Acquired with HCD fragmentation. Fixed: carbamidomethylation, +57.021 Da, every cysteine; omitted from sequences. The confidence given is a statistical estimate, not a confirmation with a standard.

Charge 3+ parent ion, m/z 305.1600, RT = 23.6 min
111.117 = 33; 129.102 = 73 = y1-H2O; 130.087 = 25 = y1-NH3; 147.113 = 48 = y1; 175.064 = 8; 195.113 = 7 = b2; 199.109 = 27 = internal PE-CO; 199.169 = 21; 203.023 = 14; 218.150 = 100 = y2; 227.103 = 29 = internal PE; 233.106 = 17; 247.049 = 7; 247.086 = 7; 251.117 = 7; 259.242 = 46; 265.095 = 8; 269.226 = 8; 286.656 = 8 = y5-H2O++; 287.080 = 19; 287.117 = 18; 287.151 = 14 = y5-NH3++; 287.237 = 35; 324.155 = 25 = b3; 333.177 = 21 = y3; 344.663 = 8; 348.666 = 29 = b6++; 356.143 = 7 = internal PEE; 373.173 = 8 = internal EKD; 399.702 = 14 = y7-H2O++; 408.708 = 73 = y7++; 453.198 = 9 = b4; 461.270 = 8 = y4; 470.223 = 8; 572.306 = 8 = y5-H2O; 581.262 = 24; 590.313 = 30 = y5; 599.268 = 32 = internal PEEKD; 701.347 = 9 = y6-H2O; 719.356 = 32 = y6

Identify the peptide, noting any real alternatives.
PPEEKDAK
Estimated probability: 99%

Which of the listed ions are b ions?
b2, b3, b4 and b6.

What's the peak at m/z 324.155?
The signal at m/z 324.155 corresponds to b3, namely the first 3 residues (PPE), charge 1+.